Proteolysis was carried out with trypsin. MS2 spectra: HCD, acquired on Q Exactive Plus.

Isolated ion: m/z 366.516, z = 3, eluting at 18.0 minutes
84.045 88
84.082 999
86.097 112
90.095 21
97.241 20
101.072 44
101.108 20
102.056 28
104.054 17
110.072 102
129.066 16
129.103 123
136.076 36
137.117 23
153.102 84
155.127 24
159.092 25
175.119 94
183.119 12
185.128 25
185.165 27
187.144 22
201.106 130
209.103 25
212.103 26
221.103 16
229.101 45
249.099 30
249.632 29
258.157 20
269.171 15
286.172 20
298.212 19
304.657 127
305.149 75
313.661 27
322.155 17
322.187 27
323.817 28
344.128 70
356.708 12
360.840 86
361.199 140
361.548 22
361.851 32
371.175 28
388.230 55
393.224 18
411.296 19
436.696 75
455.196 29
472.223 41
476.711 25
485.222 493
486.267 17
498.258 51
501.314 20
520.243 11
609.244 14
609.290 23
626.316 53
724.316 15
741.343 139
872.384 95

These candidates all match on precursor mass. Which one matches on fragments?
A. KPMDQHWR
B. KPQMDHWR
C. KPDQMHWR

A, i.e. KPMDQHWR. Number of matched b and y ions: 12 for A, 7 for B and 7 for C.

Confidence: 0.99
Fragment matches:
m/z 84.045: Imm-Q-NH3
m/z 84.082: Imm-K-NH3
m/z 101.072: Imm-Q
m/z 101.108: a1
m/z 104.054: Imm-M
m/z 110.072: Imm-H
m/z 159.092: Imm-W
m/z 175.119: y1
m/z 249.632: y3++
m/z 305.149: y4-NH3++
m/z 313.661: y4++
m/z 323.817: y7+++
m/z 344.128: int(PMD)
m/z 360.840: p-NH3+++
m/z 361.199: y2
m/z 371.175: y5++
m/z 436.696: y6++
m/z 455.196: b4-NH3
m/z 472.223: b4
m/z 476.711: y7-NH3++
m/z 485.222: y7++
m/z 498.258: y3
m/z 609.244: int(PMDQH)
m/z 609.290: y4-NH3
m/z 626.316: y4
m/z 724.316: y5-NH3
m/z 741.343: y5
m/z 872.384: y6